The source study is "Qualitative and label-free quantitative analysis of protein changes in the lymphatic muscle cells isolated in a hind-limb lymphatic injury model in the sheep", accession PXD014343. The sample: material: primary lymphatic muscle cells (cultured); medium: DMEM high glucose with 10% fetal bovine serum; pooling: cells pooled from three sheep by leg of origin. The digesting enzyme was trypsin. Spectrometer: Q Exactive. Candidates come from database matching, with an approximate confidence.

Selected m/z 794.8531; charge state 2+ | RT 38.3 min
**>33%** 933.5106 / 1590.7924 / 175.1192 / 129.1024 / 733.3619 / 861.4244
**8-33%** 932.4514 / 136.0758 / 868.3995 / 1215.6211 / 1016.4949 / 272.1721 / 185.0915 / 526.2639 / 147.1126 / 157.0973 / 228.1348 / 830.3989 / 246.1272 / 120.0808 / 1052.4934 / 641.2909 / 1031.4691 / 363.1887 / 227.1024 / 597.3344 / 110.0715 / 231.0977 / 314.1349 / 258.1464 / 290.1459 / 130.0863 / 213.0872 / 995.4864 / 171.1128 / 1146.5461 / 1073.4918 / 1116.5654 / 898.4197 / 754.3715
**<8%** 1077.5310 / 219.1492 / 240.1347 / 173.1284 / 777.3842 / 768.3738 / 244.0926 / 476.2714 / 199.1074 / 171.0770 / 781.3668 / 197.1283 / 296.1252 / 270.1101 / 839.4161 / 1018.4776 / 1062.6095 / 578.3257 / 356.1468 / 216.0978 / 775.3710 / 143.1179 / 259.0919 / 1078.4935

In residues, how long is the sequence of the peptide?
14 residues in total.

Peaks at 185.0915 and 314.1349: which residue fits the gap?
The residue mass of glutamate (E) is 129.0426, which matches the gap of 129.0434.

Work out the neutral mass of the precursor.
From (m/z − 1.00728) × 2 we get 1587.692 Da.

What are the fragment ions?
147.1126 y1, 363.1887 y3, 476.2714 y4, 768.3738 y6, 839.4161 y7, 1146.5461 y10, 185.0915 b2, 314.1349 b3, 129.1024 y1-H2O, 130.0863 y1-NH3, 258.1464 y2-H2O, 296.1252 b3-H2O, 157.0973 a2, 136.0758 immonium Y

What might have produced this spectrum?
SPEESGYAYEISEK 99%

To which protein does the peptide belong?
Microtubule associated protein 1B (MAP1B, A0AC11CHJ8), residues 1949 to 1962 (not unique: other genes encoding it, 1).

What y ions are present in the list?
y1, y3, y4, y6, y7 and y10.